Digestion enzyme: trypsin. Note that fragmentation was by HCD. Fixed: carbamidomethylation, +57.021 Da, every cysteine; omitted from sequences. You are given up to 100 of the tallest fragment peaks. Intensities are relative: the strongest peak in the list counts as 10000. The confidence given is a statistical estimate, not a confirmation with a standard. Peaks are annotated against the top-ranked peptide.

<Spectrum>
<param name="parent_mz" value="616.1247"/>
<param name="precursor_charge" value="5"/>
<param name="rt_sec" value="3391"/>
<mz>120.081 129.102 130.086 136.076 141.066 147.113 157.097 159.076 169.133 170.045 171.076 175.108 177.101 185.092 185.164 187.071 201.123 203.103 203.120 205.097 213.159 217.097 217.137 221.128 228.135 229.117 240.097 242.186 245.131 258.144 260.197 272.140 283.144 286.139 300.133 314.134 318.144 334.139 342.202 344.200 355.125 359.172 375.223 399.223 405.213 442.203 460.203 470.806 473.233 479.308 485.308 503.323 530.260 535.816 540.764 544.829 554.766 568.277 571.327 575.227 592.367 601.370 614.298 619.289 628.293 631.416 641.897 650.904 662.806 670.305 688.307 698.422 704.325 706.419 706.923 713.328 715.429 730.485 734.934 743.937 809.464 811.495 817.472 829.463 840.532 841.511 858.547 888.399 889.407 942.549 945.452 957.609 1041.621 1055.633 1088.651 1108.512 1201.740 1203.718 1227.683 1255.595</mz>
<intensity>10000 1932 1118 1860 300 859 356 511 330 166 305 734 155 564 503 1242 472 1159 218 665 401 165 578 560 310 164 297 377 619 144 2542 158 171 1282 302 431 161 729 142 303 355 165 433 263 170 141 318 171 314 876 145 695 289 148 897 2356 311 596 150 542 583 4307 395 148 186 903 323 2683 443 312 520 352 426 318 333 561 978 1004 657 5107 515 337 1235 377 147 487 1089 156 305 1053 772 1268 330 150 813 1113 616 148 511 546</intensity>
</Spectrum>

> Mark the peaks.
{"147.113": "y1", "260.197": "y2", "375.223": "y3", "503.323": "y4", "631.416": "y5", "730.485": "y6", "858.547": "y7", "957.609": "y8", "479.308": "y8 2+", "1088.651": "y9", "544.829": "y9 2+", "1201.740": "y10", "601.370": "y10 2+", "650.904": "y11 2+", "715.429": "y12 2+", "743.937": "y13 2+", "817.472": "y14 2+", "203.103": "b2", "460.203": "b4", "575.227": "b5", "688.307": "b6", "945.452": "b8", "473.233": "b8 2+", "1108.512": "b9", "554.766": "b9 2+", "1255.595": "b10", "628.293": "b10 2+", "129.102": "y1-H2O", "130.086": "y1-NH3", "242.186": "y2-H2O", "485.308": "y4-H2O", "840.532": "y7-H2O", "841.511": "y7-NH3", "535.816": "y9-H2O 2+", "592.367": "y10-H2O 2+", "641.897": "y11-H2O 2+", "706.419": "y12-H2O 2+", "706.923": "y12-NH3 2+", "734.934": "y13-H2O 2+", "185.092": "b2-H2O", "314.134": "b3-H2O", "670.305": "b6-H2O", "619.289": "b10-H2O 2+", "662.806": "b11-H2O 2+", "713.328": "b12-H2O 2+", "175.108": "a2", "159.076": "int(GE-CO)", "177.101": "int(FG-CO)", "185.164": "int(VL-CO)", "187.071": "int(GE)", "201.123": "int(DL-CO)", "205.097": "int(FG)", "213.159": "int(VL)", "217.137": "int(LM-CO)", "228.135": "int(VQ)", "229.117": "int(DL)", "245.131": "int(LM)", "258.144": "int(KE)", "286.139": "int(GEV)", "334.139": "int(FGE)", "342.202": "int(EVL)", "344.200": "int(VLM)", "399.223": "int(GEVL)", "568.277": "int(KEYF)", "120.081": "imm. F", "136.076": "imm. Y"}

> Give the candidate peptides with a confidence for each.
  TTEQDLKEYFSTFGEVLMVQVKKDLK (confidence 0.99)

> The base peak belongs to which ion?
The m/z 120.081 peak is imm. F, meaning the immonium ion of phenylalanine.